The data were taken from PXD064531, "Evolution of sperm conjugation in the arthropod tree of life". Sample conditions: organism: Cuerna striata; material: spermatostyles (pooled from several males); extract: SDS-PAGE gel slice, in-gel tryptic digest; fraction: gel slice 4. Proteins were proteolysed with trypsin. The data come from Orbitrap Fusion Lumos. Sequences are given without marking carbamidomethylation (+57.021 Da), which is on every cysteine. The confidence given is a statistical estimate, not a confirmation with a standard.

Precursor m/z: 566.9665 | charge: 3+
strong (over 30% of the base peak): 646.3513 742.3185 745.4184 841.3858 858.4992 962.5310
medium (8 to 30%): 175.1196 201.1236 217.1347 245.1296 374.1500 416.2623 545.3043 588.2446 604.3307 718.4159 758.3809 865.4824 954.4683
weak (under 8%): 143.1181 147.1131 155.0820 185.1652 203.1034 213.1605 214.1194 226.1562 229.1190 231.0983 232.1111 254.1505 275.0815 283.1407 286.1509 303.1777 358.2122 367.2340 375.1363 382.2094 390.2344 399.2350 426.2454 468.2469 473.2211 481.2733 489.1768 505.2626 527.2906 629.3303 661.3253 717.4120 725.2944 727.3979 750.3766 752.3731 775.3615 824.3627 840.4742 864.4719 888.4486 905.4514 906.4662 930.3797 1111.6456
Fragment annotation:
175.1196: y1 +R
303.1777: y2 +Q
416.2623: y3 +L
545.3043: y4 +E
646.3513: y5 +T
745.4184: y6 +V
858.4992: y7 +I
1111.6456: y10 +PGV
214.1194: b2 +VN
374.1500: b3 +C
473.2211: b4 +V
588.2446: b5 +D
742.3185: b7 +PG
841.3858: b8 +V
954.4683: b9 +I
286.1509: y2-NH3
399.2350: y3-NH3
527.2906: y4-H2O
629.3303: y5-NH3
725.2944: b7-NH3
824.3627: b8-NH3
155.0820: int(PG)
185.1652: int(VI-CO)
201.1236: int(VT)
203.1034: int(TE-CO)
213.1605: int(VI)
231.0983: int(TE)
254.1505: int(PGV)
275.0815: int(NC)
367.2340: int(PGVI)
375.1363: int(CVD)
489.1768: int(NCVD)
First choice: VNCVDPGVIVTELQR
Chance of being right: 99%
Also possible: -
Chemical formula: C72H123N21O24S; Monoisotopic mass: 1697.8771 Da; Order not fixed by the main ion series: V1-N2, P6-G7
Further peaks fit a co-eluting peptide: GLPFLVDAATK [z=2] - y1 147.1131, y4 390.2344, y5 505.2626, y6 604.3307, y7 717.4120